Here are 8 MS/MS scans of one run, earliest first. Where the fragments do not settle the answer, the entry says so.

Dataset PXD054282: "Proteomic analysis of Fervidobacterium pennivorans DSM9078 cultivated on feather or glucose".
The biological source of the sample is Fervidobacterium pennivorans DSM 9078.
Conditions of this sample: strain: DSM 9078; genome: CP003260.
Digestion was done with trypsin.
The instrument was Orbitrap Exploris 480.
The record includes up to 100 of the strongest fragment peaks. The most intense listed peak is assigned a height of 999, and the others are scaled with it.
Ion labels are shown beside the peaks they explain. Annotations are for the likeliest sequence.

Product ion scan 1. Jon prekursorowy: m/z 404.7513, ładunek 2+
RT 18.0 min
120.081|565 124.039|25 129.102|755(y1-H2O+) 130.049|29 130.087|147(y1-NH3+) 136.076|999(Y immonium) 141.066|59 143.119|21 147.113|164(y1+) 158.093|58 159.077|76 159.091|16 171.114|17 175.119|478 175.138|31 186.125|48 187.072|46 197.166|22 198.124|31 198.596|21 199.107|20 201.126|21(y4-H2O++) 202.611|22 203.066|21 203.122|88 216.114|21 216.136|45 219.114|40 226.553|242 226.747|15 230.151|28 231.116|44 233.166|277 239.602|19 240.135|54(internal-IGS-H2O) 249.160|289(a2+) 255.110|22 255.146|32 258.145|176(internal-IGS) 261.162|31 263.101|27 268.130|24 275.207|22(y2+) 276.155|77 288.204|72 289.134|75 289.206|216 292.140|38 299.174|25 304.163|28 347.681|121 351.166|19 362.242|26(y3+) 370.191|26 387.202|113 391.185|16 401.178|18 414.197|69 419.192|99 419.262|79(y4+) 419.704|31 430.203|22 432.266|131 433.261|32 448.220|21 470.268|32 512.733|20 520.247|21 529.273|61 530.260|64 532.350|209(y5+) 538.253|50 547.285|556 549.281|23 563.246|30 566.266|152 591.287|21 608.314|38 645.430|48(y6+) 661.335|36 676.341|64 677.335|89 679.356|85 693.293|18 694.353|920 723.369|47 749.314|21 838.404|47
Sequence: YIIGSKK
Confidence: 0.90
Theoretical neutral mass: 807.4854 Da
Mass error: +3.2 ppm

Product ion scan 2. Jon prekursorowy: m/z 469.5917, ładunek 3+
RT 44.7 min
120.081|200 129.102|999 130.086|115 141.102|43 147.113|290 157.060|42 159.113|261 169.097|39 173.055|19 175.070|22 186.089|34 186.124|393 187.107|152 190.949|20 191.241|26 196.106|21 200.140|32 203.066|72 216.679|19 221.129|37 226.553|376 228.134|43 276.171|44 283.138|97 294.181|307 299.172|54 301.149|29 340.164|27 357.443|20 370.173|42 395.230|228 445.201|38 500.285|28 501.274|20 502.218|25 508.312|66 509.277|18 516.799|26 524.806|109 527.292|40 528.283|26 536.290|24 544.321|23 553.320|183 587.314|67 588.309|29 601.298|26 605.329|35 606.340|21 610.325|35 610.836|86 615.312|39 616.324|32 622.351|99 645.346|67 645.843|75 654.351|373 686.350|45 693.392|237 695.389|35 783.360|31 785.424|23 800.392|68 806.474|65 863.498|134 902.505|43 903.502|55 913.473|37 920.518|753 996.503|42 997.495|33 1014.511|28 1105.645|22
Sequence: no reliable match

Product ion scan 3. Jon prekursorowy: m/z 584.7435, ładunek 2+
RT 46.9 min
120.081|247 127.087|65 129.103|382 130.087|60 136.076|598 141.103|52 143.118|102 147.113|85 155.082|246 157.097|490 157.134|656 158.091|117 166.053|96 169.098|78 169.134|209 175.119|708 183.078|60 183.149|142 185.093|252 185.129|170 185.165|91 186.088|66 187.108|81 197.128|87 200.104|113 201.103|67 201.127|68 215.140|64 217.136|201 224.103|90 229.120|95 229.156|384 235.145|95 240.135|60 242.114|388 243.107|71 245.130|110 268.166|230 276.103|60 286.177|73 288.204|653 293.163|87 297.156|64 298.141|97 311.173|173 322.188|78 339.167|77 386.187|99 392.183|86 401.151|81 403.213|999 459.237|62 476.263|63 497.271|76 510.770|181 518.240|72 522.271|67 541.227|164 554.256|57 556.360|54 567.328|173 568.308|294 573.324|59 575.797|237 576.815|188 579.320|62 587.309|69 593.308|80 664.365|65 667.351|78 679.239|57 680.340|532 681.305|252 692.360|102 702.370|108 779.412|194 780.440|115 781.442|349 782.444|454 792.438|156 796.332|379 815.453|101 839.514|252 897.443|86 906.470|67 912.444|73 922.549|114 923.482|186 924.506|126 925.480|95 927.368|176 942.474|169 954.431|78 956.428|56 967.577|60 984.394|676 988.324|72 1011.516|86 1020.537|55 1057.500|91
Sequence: none found

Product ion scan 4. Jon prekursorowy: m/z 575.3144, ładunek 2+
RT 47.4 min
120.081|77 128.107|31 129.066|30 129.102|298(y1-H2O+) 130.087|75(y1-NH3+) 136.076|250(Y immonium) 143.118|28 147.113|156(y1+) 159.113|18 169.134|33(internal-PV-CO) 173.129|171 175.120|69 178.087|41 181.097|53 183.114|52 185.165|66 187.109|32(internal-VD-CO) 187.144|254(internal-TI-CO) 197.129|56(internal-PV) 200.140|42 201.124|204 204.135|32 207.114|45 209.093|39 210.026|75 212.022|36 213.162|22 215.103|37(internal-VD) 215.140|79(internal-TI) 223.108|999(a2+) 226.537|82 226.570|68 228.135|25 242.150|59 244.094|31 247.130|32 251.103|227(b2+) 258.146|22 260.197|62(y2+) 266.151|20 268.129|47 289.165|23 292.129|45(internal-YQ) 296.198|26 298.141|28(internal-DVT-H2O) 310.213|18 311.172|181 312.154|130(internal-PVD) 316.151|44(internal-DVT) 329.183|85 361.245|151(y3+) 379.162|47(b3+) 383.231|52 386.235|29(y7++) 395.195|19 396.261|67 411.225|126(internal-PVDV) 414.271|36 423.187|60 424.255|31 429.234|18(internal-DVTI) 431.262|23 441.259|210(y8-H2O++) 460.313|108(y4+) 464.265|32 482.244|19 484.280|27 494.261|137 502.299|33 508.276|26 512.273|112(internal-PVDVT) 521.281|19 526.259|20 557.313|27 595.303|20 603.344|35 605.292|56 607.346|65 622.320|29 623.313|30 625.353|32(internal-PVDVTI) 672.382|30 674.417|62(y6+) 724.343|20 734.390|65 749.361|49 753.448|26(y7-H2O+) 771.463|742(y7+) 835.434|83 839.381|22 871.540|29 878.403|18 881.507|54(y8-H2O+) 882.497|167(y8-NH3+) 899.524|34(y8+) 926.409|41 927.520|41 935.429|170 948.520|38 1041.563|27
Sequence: SYQPVDVTIK
Confidence: 0.90
Theoretical neutral mass: 1148.6077 Da
Mass error: +5.7 ppm
Probably co-isolated: VTITMTAGAVGK, charge 2, m/z 574.82; its peaks: b2+ (201.124), y2+ (204.135), y5+ (431.262), y6+ (502.299), y7+ (603.344), y8+ (734.390), y9+ (835.434), y10+ (948.520)

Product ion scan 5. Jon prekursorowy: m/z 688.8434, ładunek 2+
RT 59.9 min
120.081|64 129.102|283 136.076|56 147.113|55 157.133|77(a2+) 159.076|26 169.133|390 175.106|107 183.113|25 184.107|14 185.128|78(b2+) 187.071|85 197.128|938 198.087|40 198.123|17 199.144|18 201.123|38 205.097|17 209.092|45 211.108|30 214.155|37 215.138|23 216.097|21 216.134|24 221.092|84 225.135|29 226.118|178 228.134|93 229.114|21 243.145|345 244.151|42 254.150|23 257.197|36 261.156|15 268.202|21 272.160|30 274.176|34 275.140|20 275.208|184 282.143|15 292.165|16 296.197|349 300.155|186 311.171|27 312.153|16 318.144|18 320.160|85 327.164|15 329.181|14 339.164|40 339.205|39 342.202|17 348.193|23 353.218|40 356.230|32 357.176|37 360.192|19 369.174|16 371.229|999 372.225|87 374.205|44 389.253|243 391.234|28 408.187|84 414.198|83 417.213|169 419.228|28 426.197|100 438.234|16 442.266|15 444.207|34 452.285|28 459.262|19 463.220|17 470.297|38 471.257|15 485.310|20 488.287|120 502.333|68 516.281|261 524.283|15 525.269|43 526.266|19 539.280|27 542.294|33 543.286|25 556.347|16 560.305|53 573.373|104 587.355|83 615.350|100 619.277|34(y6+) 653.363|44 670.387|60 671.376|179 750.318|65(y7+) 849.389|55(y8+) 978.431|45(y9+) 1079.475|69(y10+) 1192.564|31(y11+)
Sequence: AILTEVMANSGDR
Confidence: 0.55
Other possibilities: another sequence or form (prob. 0.45)

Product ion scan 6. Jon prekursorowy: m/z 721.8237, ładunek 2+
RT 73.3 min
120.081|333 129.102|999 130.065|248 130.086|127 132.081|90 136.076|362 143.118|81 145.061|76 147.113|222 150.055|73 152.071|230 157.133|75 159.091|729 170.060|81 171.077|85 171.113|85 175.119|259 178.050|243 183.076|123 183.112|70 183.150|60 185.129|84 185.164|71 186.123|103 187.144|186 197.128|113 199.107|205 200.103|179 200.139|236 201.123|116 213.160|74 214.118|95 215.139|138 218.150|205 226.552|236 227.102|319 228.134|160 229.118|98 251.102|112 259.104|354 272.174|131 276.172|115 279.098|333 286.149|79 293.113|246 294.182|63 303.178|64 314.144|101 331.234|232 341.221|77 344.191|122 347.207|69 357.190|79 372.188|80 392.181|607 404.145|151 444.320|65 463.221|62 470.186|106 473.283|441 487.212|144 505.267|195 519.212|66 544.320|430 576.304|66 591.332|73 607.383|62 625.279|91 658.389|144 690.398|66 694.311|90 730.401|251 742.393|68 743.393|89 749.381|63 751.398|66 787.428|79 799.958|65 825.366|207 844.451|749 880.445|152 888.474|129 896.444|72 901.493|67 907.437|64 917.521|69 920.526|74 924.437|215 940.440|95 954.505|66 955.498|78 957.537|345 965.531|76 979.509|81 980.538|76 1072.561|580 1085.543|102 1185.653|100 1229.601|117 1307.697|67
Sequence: none found

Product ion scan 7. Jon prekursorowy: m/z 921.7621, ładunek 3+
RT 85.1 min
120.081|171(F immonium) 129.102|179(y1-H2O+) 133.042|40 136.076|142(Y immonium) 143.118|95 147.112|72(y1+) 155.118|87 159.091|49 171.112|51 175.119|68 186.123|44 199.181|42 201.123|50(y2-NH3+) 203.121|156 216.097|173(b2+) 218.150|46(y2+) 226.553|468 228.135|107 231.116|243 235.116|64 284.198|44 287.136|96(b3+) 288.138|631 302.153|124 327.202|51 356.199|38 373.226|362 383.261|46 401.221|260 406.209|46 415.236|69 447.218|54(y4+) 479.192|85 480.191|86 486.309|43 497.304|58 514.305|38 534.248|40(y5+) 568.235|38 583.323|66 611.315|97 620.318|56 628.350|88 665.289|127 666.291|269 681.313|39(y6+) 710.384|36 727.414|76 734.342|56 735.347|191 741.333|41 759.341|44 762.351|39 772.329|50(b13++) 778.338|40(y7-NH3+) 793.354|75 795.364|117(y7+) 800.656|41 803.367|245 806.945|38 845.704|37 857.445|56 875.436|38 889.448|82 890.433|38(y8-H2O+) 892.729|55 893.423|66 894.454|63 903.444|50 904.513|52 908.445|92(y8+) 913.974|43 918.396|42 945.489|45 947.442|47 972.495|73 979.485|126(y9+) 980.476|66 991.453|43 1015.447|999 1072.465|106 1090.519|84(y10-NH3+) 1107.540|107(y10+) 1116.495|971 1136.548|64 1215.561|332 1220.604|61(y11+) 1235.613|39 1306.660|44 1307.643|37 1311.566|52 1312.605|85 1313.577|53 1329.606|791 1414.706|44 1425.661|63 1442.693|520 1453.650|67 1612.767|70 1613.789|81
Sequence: TNAYNSMKDFENQIQALNFSDNAK
Confidence: 0.90
Theoretical neutral mass: 2762.2606 Da
Mass error: +1.4 ppm
Probably co-isolated: VMGIINVTPDSFYSGSR, charge 2, m/z 921.96; its peaks: y1+ (175.119), b2+ (231.116), b3+ (288.138), b4+ (401.221), b5+ (514.305), b6+ (628.350), b7+ (727.414), y7+ (803.367), y8+ (918.396), y9+ (1015.447), y10+ (1116.495), y11+ (1215.561), y12+ (1329.606), y13+ (1442.693)

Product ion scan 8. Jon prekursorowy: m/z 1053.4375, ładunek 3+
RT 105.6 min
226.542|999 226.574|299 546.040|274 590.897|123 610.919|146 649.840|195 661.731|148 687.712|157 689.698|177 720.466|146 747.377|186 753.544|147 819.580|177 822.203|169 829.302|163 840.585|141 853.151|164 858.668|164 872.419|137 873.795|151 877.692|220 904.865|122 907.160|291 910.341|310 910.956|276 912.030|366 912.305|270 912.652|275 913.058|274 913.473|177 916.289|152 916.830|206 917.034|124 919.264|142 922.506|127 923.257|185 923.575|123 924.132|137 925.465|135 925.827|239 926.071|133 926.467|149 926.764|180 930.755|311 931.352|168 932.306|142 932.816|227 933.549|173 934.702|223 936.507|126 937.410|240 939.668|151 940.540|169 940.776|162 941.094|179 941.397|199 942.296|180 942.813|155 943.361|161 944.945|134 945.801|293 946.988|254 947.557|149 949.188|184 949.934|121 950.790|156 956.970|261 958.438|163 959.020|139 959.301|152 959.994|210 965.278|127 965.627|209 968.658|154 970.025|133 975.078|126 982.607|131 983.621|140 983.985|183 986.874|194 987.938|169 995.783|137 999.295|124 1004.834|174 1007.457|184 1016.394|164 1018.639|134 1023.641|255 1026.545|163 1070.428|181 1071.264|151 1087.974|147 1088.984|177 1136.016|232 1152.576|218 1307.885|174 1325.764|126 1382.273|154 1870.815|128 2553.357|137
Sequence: no peptide assigned